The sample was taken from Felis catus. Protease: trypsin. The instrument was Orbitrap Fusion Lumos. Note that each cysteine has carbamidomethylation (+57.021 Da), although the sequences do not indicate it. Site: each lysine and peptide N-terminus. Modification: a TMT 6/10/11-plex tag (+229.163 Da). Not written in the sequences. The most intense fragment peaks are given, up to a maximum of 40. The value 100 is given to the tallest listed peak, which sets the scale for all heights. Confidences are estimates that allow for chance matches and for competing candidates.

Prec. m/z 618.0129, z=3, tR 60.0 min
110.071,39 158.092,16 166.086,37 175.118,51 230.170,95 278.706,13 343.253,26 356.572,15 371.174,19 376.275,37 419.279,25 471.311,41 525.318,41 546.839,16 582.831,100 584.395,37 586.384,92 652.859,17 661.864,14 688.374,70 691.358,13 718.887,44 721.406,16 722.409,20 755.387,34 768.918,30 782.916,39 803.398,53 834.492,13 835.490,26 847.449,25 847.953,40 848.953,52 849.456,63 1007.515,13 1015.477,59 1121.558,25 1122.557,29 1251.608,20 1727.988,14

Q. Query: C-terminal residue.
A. Arginine, i.e. R.

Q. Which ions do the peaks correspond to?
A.
ion	m/z
y1 +R	175.118
y6	688.374
y7 +D	803.398
y9 +PD	1015.477
y12^2+ +IPR	691.358
y13^2+ +Q	755.387
b1 +I	343.253
b2 +Q	471.311
b3 +I	584.395
b5^2+ +PR	419.279
b7^2+ +PD	525.318
b8^2+ +D	582.831
b10^2+ +AS	661.864
b11^2+ +N	718.887
b12^2+ +Q	782.916
y1-17	158.092
y11-17	1251.608
b10-18^2+	652.859
tag ion	230.170

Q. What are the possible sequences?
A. IQIPRPDDASNQIR (very strong)